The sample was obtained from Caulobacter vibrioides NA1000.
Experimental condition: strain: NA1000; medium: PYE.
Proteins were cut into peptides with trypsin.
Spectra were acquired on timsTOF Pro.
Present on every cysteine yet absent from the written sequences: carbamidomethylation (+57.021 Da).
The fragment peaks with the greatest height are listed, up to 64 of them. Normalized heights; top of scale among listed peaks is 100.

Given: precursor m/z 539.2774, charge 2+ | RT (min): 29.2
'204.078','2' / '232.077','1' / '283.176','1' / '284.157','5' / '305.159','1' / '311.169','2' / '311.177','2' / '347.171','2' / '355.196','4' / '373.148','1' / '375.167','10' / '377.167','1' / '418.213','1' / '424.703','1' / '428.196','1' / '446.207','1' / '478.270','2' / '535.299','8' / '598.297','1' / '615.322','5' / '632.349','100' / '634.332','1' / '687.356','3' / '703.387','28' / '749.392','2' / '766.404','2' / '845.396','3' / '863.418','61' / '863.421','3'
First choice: TICAPGGVFR
Assignment confidence: 0.99
Modified residues: only the fixed ones | Molecular formula: C47H76N14O13S | Monoisotopic mass: 1076.5437 Da | Share of listed intensity explained: 87% | Source protein: Vitamin B12 receptor (CCNA_01826, A0A0H3C7I0) | Organism: Caulobacter vibrioides | Neutral mass: 1076.540 Da | Order not fixed by the main ion series: T1-I2, G7-R10
Peak assignments: 305.159: y2-NH3; 311.169: int. PGGV; 347.171: a3; 375.167: b3; 418.213: a4; 428.196: b4-H2O; 446.207: b4; 478.270: y4; 535.299: y5; 615.322: y6-NH3; 632.349: y6; 703.387: y7; 863.418: y8